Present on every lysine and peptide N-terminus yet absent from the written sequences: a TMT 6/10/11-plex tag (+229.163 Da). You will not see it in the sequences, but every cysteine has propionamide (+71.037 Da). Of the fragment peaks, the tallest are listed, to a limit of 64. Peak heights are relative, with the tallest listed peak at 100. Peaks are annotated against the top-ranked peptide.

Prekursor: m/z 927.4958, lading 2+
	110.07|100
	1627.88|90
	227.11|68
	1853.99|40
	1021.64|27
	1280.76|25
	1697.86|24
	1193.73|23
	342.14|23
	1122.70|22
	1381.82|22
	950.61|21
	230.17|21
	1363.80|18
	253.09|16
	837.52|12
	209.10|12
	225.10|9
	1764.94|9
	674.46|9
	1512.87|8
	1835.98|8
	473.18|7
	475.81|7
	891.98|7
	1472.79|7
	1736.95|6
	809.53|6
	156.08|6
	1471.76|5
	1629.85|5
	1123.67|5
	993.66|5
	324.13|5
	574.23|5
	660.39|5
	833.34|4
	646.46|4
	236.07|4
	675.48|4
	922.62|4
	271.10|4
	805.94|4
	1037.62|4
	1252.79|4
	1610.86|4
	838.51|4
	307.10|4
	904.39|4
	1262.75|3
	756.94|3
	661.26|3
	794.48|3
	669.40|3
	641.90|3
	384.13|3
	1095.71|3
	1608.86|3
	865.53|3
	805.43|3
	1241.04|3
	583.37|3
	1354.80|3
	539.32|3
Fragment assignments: 227.11 y2 +HA; 342.14 y3 +D; 473.18 y4 +M; 574.23 y5 +T; 661.26 y6 +S; 833.34 y8 +TA; 904.39 y9 +A; 674.46 b2 +SK; 837.52 b3 +Y; 950.61 b4 +L; 1021.64 b5 +A; 1122.70 b6 +T; 1193.73 b7 +A; 1280.76 b8 +S; 1381.82 b9 +T; 1627.88 b11 +MD; 1764.94 b12 +H; 209.10 y2-H2O; 324.13 y3-H2O; 1262.75 b8-H2O; 1363.80 b9-H2O; 1610.86 b11-NH3; 805.94 b11-NH3++; 646.46 a2; 809.53 a3; 922.62 a4; 1736.95 a12; 1853.99 precursor; 225.10 DH-CO internal; 253.09 DH internal; 384.13 MDH internal; 110.07 immonium H; 230.17 intact tag
Match: SKYLATASTMDHA (prob. 0.99)
Molecular formula: C75[13C]8H134N18[15N]2O25S
Calculated monoisotopic mass: 1852.9759 Da
Mass error: +0.6 ppm
Cleavages seen: 11 of 12
Protein: Myelin basic protein (Mbp, P04370)
Position in protein: 144-156
Termini: one end was not made by the enzyme
Residues whose order the peaks leave open: S1-K2

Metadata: Sample origin: Mus musculus. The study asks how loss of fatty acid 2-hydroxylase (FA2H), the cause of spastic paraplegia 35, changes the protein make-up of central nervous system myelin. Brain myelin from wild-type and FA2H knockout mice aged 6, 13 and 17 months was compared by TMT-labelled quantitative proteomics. Sample details: material: brain myelin; mixed conditions: wild type and FA2H knockout at 6, 13 and 17 months. The digestion used trypsin. Instrument used: LTQ Orbitrap Velos. Fragment peaks have been charge-reduced to 1+ wherever their charge could be determined.